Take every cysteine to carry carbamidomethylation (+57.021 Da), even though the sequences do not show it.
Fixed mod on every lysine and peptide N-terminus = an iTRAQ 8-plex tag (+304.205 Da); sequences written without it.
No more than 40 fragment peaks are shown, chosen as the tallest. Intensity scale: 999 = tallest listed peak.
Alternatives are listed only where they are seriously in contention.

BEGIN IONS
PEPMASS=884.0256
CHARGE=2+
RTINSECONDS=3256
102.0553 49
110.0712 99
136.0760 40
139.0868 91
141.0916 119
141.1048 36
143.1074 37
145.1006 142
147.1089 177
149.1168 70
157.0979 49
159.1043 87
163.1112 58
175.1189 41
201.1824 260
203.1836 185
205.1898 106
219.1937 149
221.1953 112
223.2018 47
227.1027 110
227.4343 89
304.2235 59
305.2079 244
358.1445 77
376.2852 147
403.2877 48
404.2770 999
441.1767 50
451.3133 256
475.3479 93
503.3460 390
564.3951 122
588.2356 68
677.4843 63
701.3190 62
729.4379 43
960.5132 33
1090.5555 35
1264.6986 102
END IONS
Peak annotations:
102.0553,imm(E)
305.2079,intact tag
376.2852,a1
404.2770,b1
451.3133,y1
475.3479,a2
503.3460,b2
564.3951,y2
677.4843,y3
729.4379,b4
1090.5555,b7
1264.6986,y8
Call: VVPEMTELLK
Reliability: 99%
Calculated monoisotopic mass: 1766.0473 Da
Mass error: -6.0 ppm
Intensity explained: 50%
Neutral mass: 1766.037 Da
Order taken from the database: P3-E4, M5-E7

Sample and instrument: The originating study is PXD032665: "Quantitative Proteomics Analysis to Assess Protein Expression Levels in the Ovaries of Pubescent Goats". Derived from Capra hircus. Conditions of this sample: strain: Anhui white goat; material: ovary; itraq mix: prepubertal and pubertal ovaries. The protein sample was treated with trypsin for digestion. These spectra were measured on Q Exactive HF.